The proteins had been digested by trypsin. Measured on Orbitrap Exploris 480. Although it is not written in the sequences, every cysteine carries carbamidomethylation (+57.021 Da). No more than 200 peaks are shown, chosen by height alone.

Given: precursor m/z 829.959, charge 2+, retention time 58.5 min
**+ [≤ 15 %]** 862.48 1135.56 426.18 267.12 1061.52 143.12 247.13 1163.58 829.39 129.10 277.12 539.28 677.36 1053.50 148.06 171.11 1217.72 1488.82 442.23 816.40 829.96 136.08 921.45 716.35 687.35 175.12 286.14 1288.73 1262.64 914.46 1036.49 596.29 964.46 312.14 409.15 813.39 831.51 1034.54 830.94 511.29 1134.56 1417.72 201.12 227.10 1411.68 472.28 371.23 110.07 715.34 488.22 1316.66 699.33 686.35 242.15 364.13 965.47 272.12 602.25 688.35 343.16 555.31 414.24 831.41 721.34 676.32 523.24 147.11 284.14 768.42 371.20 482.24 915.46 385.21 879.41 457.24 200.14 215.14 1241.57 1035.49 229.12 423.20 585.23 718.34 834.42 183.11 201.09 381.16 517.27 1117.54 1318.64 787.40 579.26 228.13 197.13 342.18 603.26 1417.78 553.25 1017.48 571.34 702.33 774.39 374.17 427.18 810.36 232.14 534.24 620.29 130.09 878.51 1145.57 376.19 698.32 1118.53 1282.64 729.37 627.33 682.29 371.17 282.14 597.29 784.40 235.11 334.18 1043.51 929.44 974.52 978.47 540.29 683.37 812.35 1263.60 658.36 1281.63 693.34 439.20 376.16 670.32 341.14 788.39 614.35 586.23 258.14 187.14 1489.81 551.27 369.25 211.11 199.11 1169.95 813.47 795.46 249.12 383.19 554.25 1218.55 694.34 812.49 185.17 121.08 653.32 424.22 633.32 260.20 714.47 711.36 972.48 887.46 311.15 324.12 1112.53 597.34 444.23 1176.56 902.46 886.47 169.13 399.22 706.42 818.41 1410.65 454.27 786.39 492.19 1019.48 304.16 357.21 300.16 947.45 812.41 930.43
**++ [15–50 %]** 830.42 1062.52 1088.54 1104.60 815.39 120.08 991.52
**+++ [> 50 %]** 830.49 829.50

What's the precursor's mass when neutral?
Multiplying (m/z − 1.00728) by 2 gives a neutral mass of 1657.903 Da.

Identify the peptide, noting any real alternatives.
AVAEAILEGKPLYER
Assignment confidence: 99%

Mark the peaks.
y9 at 1104.60; y8 at 991.52; y7 at 862.48; a2 at 143.12; y5 at 677.36; b2 at 171.11; y13 at 1488.82; b5 at 442.23; precursor^2 at 829.96; immonium Y at 136.08; y1 at 175.12; y11 at 1288.73; b3 at 242.15; AEA internal at 272.12; b6 at 555.31; a5 at 414.24; b4 at 371.20; AEAI internal at 385.21; y12 at 1417.78; VAE-H2O internal at 282.14; b5-H2O at 424.22; y2 at 304.16; VAE internal at 300.16